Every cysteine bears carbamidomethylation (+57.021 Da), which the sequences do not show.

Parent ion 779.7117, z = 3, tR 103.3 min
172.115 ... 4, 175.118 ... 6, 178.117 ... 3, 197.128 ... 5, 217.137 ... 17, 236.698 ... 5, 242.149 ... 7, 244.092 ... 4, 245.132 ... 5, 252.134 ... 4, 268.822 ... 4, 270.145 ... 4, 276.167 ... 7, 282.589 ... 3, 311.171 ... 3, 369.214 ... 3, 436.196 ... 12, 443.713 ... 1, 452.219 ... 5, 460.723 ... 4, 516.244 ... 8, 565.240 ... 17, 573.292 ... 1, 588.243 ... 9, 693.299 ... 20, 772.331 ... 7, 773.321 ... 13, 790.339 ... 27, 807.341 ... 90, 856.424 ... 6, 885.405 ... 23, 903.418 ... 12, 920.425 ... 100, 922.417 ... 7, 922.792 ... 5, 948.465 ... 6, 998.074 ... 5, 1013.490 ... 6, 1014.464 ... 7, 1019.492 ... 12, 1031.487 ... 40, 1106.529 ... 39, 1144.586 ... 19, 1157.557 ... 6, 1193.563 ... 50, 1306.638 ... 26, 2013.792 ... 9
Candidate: MINNDTTLQLSSVLNQECTR, probability 0.99
Calculated mass: 2336.1100 Da | Explained intensity: 81% | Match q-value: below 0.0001 | Observed mass: 2336.113 Da
Assigned peaks: 175.118 (y1); 217.137 (a2); 242.149 (int(LQ)); 245.132 (b2); 276.167 (y2); 436.196 (y3); 460.723 (y7^2); 565.240 (y4); 588.243 (b5); 693.299 (y5); 772.331 (b7-H2O); 773.321 (b7-NH3); 790.339 (b7); 807.341 (y6); 885.405 (b8-H2O); 903.418 (b8); 920.425 (y7); 1014.464 (b9-NH3); 1019.492 (y8); 1031.487 (b9); 1106.529 (y9); 1193.563 (y10); 1306.638 (y11)

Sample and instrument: The sample derives from Salmonella enterica subsp. enterica serovar Typhimurium str. 14028S. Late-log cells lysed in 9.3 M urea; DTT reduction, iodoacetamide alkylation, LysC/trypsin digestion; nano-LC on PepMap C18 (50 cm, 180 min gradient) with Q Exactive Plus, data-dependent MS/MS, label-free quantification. Sample details: strain: 14028s (NCTC 12023); genotype: wild type; material: whole cell lysate; treatment: growth temperature 20 °C; medium: LB medium. The peptides result from digestion with trypsin.